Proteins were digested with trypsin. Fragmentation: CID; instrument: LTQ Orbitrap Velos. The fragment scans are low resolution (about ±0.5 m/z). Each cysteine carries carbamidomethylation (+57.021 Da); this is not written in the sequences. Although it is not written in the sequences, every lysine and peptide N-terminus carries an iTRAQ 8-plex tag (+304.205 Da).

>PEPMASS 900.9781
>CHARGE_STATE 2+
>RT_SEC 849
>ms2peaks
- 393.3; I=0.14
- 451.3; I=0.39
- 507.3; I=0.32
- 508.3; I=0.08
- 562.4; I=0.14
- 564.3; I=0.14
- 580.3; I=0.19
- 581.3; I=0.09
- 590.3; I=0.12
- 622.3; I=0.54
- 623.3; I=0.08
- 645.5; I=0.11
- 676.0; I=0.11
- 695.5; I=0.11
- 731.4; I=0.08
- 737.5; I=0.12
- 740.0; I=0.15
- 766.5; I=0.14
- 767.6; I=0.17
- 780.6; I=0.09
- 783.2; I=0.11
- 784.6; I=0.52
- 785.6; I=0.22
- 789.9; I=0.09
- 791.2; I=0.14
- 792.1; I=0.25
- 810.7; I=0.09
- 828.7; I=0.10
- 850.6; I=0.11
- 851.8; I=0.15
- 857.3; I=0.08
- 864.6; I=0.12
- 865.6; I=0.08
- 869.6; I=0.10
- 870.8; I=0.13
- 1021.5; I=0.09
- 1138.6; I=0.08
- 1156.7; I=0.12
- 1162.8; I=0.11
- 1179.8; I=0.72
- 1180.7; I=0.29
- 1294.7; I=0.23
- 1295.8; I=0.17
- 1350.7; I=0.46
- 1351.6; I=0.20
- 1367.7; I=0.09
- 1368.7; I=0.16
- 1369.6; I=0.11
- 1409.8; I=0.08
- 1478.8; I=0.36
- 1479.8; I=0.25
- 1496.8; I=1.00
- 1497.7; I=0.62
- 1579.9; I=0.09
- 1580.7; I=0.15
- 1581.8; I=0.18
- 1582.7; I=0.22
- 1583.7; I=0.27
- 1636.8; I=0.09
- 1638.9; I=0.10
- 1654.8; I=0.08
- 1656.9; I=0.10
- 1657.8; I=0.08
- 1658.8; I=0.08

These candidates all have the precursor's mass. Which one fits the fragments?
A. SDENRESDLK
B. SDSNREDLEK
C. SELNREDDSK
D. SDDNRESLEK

Answer D: SDDNRESLEK. b and y ion matches: 8 for A, 8 for B, 4 for C and 12 for D.

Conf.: firm, 98%
Peak assignments:
ion	m/z
y1	451.3
y2	580.3
y4	780.6
y7	1179.8
y7²⁺	590.3
y8	1294.7
y9	1409.8
b2	507.3
b3	622.3
b6	1021.5
b9	1350.7
b9²⁺	676.0
y2-H2O	562.4
b2 isotope	508.3
y2 isotope	581.3
b3 isotope	623.3
y7 isotope	1180.7
y8 isotope	1295.8
b9 isotope	1351.6